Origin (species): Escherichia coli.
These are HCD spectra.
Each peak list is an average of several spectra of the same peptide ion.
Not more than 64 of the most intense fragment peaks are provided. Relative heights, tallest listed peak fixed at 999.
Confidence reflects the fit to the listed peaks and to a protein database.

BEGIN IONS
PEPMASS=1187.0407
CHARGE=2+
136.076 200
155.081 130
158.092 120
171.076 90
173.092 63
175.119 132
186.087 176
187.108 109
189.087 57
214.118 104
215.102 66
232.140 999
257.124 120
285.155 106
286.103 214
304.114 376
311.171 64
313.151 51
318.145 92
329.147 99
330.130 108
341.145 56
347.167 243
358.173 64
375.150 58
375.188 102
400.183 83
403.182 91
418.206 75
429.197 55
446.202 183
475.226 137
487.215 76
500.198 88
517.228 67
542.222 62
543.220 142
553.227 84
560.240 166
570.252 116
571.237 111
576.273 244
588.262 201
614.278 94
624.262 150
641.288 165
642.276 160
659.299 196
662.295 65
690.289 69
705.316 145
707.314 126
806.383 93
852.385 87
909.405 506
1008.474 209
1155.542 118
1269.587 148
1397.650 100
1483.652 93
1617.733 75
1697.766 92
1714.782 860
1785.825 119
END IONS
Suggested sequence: TSDVNAAPGYQNFVGFETGAN[+0.9840]GR (0.99)
Mods: deamidation on N21; Matched intensity: 85%; From protein: Colicin I receptor (cirA, P17315); Order taken from the database: T1-S2, G9-Y10
Ions assigned:
y1 +R: 175.119
y2 +G: 232.140
y3 +N[+0.9840]: 347.167
y4 +A: 418.206
y5 +G: 475.226
y6 +T: 576.273
y7 +E: 705.316
y8 +F: 852.385
y9 +G: 909.405
y10 +V: 1008.474
y11 +F: 1155.542
y12 +N: 1269.587
y13 +Q: 1397.650
y15 +GY: 1617.733
y16 +P: 1714.782
y17 +A: 1785.825
b2 +TS: 189.087
b3 +D: 304.114
b4 +V: 403.182
b5 +N: 517.228
b6 +A: 588.262
b7 +A: 659.299
y1-17: 158.092
y16-17: 1697.766
b2-18: 171.076
b3-18: 286.103
b5-17: 500.198
b6-18: 570.252
b6-17: 571.237
b7-18: 641.288
b7-17: 642.276
a4: 375.188
internal-PG: 155.081
internal-NA: 186.087
internal-DV-28: 187.108
internal-VN: 214.118
internal-DV: 215.102
internal-NAA: 257.124
internal-VNA: 285.155
internal-PGY: 318.145
internal-DVN: 329.147
internal-DVNA: 400.183
internal-PGYQ: 446.202
internal-PGYQN: 560.240
internal-PGYQNF: 707.314
Y immonium: 136.076